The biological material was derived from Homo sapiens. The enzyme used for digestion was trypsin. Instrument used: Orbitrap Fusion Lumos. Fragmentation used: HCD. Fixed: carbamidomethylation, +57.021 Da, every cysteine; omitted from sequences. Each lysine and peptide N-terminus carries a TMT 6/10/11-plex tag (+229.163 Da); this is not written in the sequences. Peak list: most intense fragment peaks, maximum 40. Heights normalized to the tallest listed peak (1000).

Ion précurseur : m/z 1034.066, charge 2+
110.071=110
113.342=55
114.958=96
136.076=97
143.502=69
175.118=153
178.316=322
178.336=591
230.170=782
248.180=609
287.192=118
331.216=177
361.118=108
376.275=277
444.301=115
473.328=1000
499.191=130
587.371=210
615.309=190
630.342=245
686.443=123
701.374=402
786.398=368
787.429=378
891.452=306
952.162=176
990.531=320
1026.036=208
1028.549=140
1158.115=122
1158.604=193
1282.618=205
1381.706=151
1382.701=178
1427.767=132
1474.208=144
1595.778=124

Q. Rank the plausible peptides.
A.
1) GQSQFNVYEVVNPK, probability 99%

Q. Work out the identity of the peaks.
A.
376.275,y1
473.328,y2
587.371,y3
686.443,y4
287.192,b1
630.342,b4
891.452,b6
990.531,b7
1282.618,b9
1381.706,b10
136.076,imm(Y)
230.170,intact tag
1382.701,b10 M+1

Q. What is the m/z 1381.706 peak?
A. The annotation at m/z 1381.706 is b10, which stands for the first 10 residues (GQSQFNVYEV), charge 1+.

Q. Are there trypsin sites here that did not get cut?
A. None.

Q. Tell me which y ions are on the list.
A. y1, y2, y3 and y4.